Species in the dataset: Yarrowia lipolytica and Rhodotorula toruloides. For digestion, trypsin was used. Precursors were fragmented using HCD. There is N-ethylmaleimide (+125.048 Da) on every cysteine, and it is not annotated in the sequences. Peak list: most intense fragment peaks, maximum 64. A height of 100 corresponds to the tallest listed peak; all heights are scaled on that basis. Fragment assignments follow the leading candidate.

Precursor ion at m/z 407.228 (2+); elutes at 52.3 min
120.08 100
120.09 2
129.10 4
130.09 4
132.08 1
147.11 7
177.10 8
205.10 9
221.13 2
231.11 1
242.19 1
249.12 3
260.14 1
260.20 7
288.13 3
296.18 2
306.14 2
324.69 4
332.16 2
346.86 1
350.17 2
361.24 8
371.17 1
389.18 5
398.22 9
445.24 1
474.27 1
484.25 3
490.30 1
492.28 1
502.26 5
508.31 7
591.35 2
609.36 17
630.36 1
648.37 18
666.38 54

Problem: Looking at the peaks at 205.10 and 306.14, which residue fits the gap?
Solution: The spacing of 101.04 matches threonine (T), whose residue mass is 101.05.

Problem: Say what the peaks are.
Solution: imm. F 120.08, y1-H2O+ 129.10, y1-NH3+ 130.09, y1+ 147.11, a2+ 177.10, b2+ 205.10, TF-CO internal 221.13, TF-H2O internal 231.11, y2-H2O+ 242.19, TF internal 249.12, y2+ 260.20, b3-H2O+ 288.13, y5-H2O++ 296.18, b3+ 306.14, y6-H2O++ 324.69, TFT-H2O internal 332.16, TFT internal 350.17, y3+ 361.24, precursor-H2O++ 398.22, y4-H2O+ 490.30, y4+ 508.31, y5-H2O+ 591.35, y5+ 609.36, y6-H2O+ 648.37, y6+ 666.38

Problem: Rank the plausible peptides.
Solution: FGTFTLK [0.99]

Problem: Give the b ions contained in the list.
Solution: b2 and b3.

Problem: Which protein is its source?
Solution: orotate phosphoribosyltransferase (FGENESH: predicted gene_13.243, A0A0K3CPC3, Rhodotorula toruloides), residues 24 to 30 (other genes whose proteins hold it: 2).

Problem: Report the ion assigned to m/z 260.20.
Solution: The signal at m/z 260.20 corresponds to y2+, namely the last 2 residues (LK), charge 1+.

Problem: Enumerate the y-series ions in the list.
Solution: y1, y2, y3, y4, y5 and y6.